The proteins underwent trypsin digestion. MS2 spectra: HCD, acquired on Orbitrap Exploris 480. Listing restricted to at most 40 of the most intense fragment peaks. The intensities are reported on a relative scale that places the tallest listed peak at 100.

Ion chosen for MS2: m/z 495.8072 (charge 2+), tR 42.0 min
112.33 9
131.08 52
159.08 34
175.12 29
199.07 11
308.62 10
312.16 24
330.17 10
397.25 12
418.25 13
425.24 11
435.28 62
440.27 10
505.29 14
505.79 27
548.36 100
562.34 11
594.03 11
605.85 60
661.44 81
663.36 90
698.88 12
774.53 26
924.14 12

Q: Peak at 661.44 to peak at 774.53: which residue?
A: They sit 113.09 apart, and that matches leucine or isoleucine (L/I) (residue mass 113.08).

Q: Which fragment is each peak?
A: 175.12 = y1+; 435.28 = y3+; 548.36 = y4+; 661.44 = y5+; 774.53 = y6+; 330.17 = b3+; 418.25 = y3-NH3+; 199.07 = b2-H2O+; 312.16 = b3-H2O+; 425.24 = b4-H2O+

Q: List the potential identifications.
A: ESILLFLR [strong] / ESIILFLR [very weak]

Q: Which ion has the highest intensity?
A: m/z 548.36 is identified as y4+, representing the last 4 residues (LFLR), charge 1+.

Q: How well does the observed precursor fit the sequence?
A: Since the calculated m/z is 495.8028, the error works out to +9.0 ppm.